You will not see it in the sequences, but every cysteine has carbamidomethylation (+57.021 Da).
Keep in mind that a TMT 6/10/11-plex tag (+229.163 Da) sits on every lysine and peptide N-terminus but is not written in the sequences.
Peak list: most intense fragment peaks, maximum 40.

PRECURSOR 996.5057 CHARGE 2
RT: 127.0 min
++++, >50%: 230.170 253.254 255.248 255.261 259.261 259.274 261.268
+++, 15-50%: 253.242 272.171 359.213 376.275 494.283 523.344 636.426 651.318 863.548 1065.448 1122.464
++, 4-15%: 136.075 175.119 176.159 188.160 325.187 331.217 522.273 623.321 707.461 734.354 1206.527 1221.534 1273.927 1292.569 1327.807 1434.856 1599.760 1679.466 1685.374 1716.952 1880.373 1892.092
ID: EYEM(+15.99)ESDGVALFK 99%
Share of listed intensity explained: 32% | Bond coverage: 8 of 12 | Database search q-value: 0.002 | Precursor neutral mass: 1990.997 Da
Peak assignments:
230.170  intact tag
376.275  y1+
523.344  y2+
359.213  b1+
651.318  b3+
636.426  y3+
1065.448  b7-CH4SO+
494.283  a2+
863.548  y6+
522.273  b2+
331.217  a1+
707.461  y4+
136.075  imm Y
734.354  b4-CH4SO+
623.321  a3+

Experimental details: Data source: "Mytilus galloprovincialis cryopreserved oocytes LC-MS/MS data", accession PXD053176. The sample analysed here came from Mytilus galloprovincialis. Sample conditions: material: oocytes; multiplexed conditions: seawater control, DMSO 1.5 M, ethylene glycol 1.5 M, each cryoprotectant with flash freezing or monitored slow freezing; fraction: 3. Protein cleavage by trypsin. Source instrument: LTQ Orbitrap Elite.